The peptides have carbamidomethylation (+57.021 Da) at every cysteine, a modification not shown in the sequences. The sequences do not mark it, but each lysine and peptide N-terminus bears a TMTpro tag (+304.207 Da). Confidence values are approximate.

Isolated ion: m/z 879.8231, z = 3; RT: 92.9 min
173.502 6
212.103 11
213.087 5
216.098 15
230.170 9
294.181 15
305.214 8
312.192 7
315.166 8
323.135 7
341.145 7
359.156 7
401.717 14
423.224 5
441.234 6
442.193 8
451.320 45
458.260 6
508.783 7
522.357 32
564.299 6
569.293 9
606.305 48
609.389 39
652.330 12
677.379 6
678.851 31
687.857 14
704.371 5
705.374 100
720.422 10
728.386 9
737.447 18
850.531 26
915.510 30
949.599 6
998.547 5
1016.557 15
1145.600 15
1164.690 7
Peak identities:
451.320 → y1
522.357 → y2
609.389 → y3
737.447 → y4
850.531 → y5
949.599 → y6
1164.690 → y8
606.305 → b3
705.374 → b4
915.510 → b6
1016.557 → b7
1145.600 → b8
720.422 → y4-NH3
998.547 → b7-H2O
677.379 → a4
216.098 → int. SQ
294.181 → int. PLT-H2O
312.192 → int. PLT
315.166 → int. VSQ
341.145 → int. TEQ-H2O
359.156 → int. TEQ
441.234 → int. PLTE
569.293 → int. PLTEQ
305.214 → intact tag
Leading candidate: GEDVPLTEQTVSQVLQSAK
Conf.: 99%
Matched intensity: 76% | Cleavages seen: 12 of 18 | Protein match: Coatomer subunit zeta (Copz1, A6KD05) | Measured neutral mass: 2636.447 Da

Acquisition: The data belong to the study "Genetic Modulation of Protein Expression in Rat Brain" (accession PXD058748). Origin (species): Rattus norvegicus. The digest was prepared with trypsin. For these measurements the instrument was Orbitrap Fusion and fragmentation was done by HCD.